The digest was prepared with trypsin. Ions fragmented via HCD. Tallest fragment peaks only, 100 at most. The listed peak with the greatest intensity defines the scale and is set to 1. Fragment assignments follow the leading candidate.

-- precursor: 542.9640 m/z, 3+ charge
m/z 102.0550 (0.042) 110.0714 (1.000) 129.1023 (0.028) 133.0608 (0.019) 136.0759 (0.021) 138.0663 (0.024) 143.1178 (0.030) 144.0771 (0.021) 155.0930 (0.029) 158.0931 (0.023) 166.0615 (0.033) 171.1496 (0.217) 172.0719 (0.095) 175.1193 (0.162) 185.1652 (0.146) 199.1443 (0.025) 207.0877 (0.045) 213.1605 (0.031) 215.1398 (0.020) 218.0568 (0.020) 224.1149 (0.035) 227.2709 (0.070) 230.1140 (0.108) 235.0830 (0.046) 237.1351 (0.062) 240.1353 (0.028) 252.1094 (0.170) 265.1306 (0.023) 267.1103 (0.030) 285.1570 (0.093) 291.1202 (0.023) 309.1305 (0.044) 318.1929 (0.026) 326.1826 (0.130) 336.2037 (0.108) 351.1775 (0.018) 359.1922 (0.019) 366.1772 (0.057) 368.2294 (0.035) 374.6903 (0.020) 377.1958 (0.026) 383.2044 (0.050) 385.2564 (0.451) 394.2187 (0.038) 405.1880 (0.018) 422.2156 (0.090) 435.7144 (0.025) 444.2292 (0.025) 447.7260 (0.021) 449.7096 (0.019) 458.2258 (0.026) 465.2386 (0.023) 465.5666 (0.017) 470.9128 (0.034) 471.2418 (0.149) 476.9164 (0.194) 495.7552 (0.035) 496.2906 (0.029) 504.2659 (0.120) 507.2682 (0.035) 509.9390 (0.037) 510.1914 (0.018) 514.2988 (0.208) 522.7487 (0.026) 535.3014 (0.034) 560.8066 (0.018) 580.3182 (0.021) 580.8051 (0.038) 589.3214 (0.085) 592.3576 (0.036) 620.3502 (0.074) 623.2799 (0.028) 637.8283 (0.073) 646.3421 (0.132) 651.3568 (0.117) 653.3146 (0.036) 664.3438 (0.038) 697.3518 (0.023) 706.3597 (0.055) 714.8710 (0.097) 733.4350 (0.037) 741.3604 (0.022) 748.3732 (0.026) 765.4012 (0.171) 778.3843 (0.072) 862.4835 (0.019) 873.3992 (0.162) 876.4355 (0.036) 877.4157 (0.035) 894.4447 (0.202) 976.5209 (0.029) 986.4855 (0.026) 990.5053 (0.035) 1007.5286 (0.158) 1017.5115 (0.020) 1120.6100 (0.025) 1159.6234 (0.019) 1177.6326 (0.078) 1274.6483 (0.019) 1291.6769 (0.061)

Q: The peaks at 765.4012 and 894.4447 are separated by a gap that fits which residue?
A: gap=129.0435; residue=glutamate (E); residue mass=129.0426

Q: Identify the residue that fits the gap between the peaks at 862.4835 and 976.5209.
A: The residue matching the gap of 114.0374 is asparagine (N), residue mass 114.0429.

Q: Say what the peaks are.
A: 102.0550 = immonium E, 110.0714 = immonium H, 144.0771 = NG-CO internal, 158.0931 = y1-NH3, 171.1496 = a2, 172.0719 = NG internal, 175.1193 = y1, 199.1443 = b2, 224.1149 = HN-CO internal, 237.1351 = VH internal, 252.1094 = HN internal, 267.1103 = HE internal, 285.1570 = NGI internal, 309.1305 = HNG internal, 318.1929 = b3-H2O, 326.1826 = y5(2+), 336.2037 = b3, 351.1775 = VHN internal, 368.2294 = y3-NH3, 374.6903 = y6-NH3(2+), 383.2044 = y6(2+), 385.2564 = y3, 422.2156 = HNGI internal, 447.7260 = y7(2+), 476.9164 = y12(3+), 495.7552 = y8-NH3(2+), 496.2906 = y4-H2O, 504.2659 = y8(2+), 507.2682 = b5, 509.9390 = y13(3+), 510.1914 = ENHE internal, 514.2988 = y4, 560.8066 = y9(2+), 580.3182 = y10-H2O(2+), 580.8051 = y10-NH3(2+), 589.3214 = y10(2+), 592.3576 = a6, 620.3502 = b6, 637.8283 = y11-NH3(2+), 646.3421 = y11(2+), 651.3568 = y5, 706.3597 = y12-NH3(2+), 714.8710 = y12(2+), 733.4350 = b7, 748.3732 = y6-NH3, 765.4012 = y6, 862.4835 = b8, 876.4355 = y7-H2O, 877.4157 = y7-NH3, 894.4447 = y7, 976.5209 = b9, 990.5053 = y8-NH3, 1007.5286 = y8, 1120.6100 = y9, 1159.6234 = y10-H2O, 1177.6326 = y10, 1274.6483 = y11-NH3, 1291.6769 = y11

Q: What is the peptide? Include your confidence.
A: VVHNGIIENHEPLR, 0.99